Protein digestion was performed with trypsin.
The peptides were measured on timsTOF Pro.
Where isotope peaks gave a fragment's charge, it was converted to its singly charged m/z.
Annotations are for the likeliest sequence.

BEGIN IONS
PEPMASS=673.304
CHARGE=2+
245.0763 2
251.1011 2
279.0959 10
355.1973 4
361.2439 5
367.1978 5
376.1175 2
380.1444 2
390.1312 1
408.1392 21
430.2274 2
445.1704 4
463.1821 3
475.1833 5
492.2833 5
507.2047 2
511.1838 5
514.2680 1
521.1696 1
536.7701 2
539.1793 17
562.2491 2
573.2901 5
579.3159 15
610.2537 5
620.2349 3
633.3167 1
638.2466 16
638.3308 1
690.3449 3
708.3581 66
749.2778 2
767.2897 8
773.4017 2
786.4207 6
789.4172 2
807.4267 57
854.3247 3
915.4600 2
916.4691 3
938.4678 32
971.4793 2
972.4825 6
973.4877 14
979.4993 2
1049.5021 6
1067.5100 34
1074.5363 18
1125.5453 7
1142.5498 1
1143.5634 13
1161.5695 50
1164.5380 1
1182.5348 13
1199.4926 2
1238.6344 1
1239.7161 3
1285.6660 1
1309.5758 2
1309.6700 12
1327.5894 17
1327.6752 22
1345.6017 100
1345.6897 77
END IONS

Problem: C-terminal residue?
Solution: K, lysine.

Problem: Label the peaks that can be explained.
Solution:
internal-DE 245.0763
a2 251.1011
b2 279.0959
y2 361.2439
internal-DEM 376.1175
a3 380.1444
b3-H2O 390.1312
b3 408.1392
internal-DEMV 475.1833
y3 492.2833
a4 511.1838
b4-H2O 521.1696
b4 539.1793
internal-ESMK[hydroxyisobutyryl] 562.2491
y4 579.3159
a5 610.2537
b5-H2O 620.2349
b5 638.2466
y5-H2O 690.3449
y5 708.3581
b6-H2O 749.2778
b6 767.2897
y6-H2O 789.4172
y6 807.4267
b7 854.3247
y7 938.4678
y8-H2O 1049.5021
y8 1067.5100
y9 1182.5348
b9 1199.4926
precursor 1345.6017

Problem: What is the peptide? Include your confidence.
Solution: YDEMVESMK[hydroxyisobutyryl]K, probability 0.90

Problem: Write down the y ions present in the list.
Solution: y2, y3, y4, y5, y6, y7, y8 and y9.

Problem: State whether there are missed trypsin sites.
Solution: No.

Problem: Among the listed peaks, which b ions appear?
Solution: b2, b3, b4, b5, b6, b7 and b9.

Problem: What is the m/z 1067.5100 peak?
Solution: Identity of m/z 1067.5100: y8 - the last 8 residues (EMVESMKK), charge 1+.